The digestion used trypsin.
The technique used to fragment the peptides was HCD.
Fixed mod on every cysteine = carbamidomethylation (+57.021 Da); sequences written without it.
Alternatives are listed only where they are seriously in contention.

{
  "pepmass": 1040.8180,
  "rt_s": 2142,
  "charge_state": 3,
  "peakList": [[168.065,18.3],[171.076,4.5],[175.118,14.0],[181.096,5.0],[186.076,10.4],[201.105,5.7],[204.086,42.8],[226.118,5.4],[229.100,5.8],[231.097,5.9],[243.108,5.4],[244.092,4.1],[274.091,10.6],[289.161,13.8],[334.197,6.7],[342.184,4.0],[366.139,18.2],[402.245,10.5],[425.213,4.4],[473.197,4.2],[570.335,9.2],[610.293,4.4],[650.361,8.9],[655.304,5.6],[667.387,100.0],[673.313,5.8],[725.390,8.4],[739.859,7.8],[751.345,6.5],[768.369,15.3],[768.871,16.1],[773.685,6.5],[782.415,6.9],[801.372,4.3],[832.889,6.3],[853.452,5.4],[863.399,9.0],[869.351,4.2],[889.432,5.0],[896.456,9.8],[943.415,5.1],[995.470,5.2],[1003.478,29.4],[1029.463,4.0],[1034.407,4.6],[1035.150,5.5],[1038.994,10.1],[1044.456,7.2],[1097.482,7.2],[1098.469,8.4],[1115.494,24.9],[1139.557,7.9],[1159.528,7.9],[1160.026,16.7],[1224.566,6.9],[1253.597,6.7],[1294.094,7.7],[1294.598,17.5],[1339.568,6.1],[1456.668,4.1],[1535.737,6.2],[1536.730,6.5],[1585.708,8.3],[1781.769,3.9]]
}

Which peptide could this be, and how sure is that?
1) TENQSIQDQAPMLEGPQNGWNDPPALNR | 99%

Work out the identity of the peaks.
175.118 y1, 289.161 y2, 402.245 y3, 570.335 y5, 667.387 y6, 334.197 y6++, 782.415 y7, 896.456 y8, 1139.557 y10, 1253.597 y11, 739.859 y13++, 1535.737 y14, 768.369 y14++, 832.889 y15++, 889.432 y16++, 1003.478 y18++, 1038.994 y19++, 1224.566 y22++, 231.097 b2, 473.197 b4, 673.313 b6, 801.372 b7, 1044.456 b9, 1115.494 b10, 1456.668 b13, 1585.708 b14, 650.361 y6-NH3, 655.304 b6-H2O, 1097.482 b10-H2O, 1098.469 b10-NH3, 1035.150 prec-NH3+++, 201.105 int. PM-CO, 226.118 int. PQ, 229.100 int. PM, 243.108 int. NQ, 244.092 int. EN, 342.184 int. PML, 768.871 y14++ isotope, 1536.730 y14 isotope

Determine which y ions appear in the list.
y1, y2, y3, y5, y6, y7, y8, y10, y11, y13, y14, y15, y16, y18, y19 and y22.

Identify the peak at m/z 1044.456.
Peak m/z 1044.456 -> b9: the first 9 residues (TENQSIQDQ), charge 1+.

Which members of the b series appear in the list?
b2, b4, b6, b7, b9, b10, b13 and b14.

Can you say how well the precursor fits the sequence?
Error -1.4 ppm vs. calculated m/z 1040.8195.